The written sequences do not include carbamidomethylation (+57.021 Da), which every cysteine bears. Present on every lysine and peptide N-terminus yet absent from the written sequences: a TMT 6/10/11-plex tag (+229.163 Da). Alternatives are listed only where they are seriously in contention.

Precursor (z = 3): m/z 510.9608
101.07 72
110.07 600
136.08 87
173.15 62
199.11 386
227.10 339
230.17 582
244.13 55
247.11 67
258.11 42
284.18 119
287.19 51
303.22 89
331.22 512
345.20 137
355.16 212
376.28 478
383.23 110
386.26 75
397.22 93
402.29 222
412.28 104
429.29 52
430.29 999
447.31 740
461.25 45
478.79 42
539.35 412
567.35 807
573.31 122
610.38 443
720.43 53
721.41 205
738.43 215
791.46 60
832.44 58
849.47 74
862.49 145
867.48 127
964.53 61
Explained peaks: immonium Q at 101.07, immonium H at 110.07, immonium Y at 136.08, PE-CO internal at 199.11, PE internal at 227.10, cleaved tag at 230.17, EQ internal at 258.11, b3²⁺ at 284.18, a1 at 303.22, b1 at 331.22, PEQ internal at 355.16, y1 at 376.28, b5²⁺ at 397.22, a2 at 402.29, b2-H2O at 412.28, b2 at 430.29, y2 at 447.31, b6²⁺ at 461.25, a3 at 539.35, b3 at 567.35, y3 at 610.38, y4-H2O at 720.43, y4-NH3 at 721.41, y4 at 738.43, y5-H2O at 849.47, y5 at 867.48, y6 at 964.53
Hits:
1) TVHPEQYAK [0.99]
Modified residues: only the fixed ones | Theoretical neutral mass: 1529.8608 Da | Mass error: -0.1 ppm | Matched intensity: 89% | Bonds covered: 8 of 8 | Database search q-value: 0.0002 | From protein: Phosphatidylinositol 5-phosphate 4-kinase type-2 gamma (PIP4K2C, Q8TBX8) | Position in protein: 402-410 | Specificity: one end was not made by the enzyme | Order not shown by the fragments: none

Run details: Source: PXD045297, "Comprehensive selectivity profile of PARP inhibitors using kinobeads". Source organism: Homo sapiens. The sample: material: lysate mix of HEK293, K-562, HepG2 cells and placenta; method: kinobeads pull-down, TMT labelled. Digestion enzyme: trypsin.